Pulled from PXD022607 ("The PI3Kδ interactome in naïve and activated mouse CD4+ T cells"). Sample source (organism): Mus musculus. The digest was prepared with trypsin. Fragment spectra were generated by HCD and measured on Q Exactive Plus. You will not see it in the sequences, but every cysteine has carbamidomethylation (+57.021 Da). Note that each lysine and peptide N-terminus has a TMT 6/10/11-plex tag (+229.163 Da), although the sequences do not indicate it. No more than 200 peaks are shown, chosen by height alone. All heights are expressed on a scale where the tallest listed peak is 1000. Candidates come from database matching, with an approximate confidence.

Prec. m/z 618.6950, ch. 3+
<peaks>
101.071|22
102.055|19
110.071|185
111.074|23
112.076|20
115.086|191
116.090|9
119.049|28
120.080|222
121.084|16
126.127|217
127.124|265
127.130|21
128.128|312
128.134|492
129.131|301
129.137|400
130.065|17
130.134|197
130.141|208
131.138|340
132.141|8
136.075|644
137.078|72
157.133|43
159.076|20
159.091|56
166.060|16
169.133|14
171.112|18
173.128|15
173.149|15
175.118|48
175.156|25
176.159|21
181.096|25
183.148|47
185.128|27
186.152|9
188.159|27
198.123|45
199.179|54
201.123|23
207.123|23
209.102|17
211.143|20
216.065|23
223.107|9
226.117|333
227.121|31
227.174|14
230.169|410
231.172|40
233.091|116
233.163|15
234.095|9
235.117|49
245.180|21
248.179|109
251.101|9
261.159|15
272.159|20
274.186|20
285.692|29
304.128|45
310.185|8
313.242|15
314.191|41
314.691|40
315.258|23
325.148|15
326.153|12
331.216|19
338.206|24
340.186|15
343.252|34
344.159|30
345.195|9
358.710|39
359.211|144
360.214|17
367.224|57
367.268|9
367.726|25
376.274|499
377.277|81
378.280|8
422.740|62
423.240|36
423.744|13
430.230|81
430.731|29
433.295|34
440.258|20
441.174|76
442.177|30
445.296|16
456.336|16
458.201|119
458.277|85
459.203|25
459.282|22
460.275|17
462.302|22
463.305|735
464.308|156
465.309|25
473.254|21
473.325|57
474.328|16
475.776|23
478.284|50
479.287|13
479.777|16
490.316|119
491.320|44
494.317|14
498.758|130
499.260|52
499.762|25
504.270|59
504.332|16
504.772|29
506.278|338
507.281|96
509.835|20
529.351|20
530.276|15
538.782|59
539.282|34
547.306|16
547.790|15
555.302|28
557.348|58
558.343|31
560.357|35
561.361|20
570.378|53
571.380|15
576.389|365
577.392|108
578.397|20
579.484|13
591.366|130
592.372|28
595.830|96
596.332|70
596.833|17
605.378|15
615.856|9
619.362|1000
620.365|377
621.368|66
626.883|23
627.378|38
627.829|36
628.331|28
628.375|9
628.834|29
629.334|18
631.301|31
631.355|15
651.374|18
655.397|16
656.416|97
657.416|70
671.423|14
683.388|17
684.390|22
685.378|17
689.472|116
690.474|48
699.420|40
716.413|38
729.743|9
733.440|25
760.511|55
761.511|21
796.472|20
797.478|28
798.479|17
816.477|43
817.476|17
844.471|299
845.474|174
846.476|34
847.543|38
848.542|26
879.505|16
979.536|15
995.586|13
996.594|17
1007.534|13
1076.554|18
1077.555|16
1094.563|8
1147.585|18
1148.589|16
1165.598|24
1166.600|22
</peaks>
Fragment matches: y1 +K 376.274, y2 +S 463.305, y3 +I 576.389, y4 +L 689.472, y5 +A 760.511, y6 +S 847.543, b1 +E 359.211, b2 +F 506.278, b4 +LP 716.413, b5 +Q 844.471, b6 +Y 1007.534, b7 +S 1094.563, b8 +A 1165.598, y2-H2O 445.296, b7-H2O 1076.554, b8-H2O 1147.585, a1 331.216, a2 478.284, a3 591.366, a5 816.477, a6 979.536, internal AL-CO 157.133, internal SA 159.076, internal IS-CO 173.128, internal LP-CO 183.148, internal AL 185.128, internal PQ-CO 198.123, internal LI-CO 199.179, internal IS 201.123, internal LP 211.143, internal YS-CO 223.107, internal PQ 226.117, internal LI 227.174, internal YS-H2O 233.091, internal FL-CO 233.163, internal YS 251.101, internal FL 261.159, internal SAL 272.159, imm Q 101.071, imm E 102.055, imm F 120.080, imm Y 136.075, intact tag 230.169, tag reporter 126.127, tag reporter 127.124, tag reporter 127.130, tag reporter 128.128, tag reporter 128.134, tag reporter 129.131, tag reporter 129.137, tag reporter 130.134, tag reporter 130.141, tag reporter 131.138, imm F isotope 121.084, tag reporter isotope 132.141, imm Y isotope 137.078, internal PQ isotope 227.121, intact tag isotope 231.172, internal YS-H2O isotope 234.095, b1 isotope 360.214, y1 isotope 377.277, y1 2nd isotope 378.280, y2 isotope 464.308, y2 2nd isotope 465.309, a2 isotope 479.287, b2 isotope 507.281, y3 isotope 577.392, y3 2nd isotope 578.397, a3 isotope 592.372, y4 isotope 690.474, y5 isotope 761.511, a5 isotope 817.476, b5 isotope 845.474, b5 2nd isotope 846.476, y6 isotope 848.542, b7-H2O isotope 1077.555, b8-H2O isotope 1148.589, b8 isotope 1166.600
First choice: EFLPQYSALISK (confidence 99%)
Molecular formula: C82[13C]8H142N16[15N]2O23 | Monoisotopic mass: 1853.0704 Da | Precursor mass error: -3.9 ppm | Bond coverage: 10 of 11 | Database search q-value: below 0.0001 | From protein: Interferon gamma inducible protein 47 (Ifi47, Q99M59) | Residues: 23-34 | Precursor neutral mass: 1853.063 Da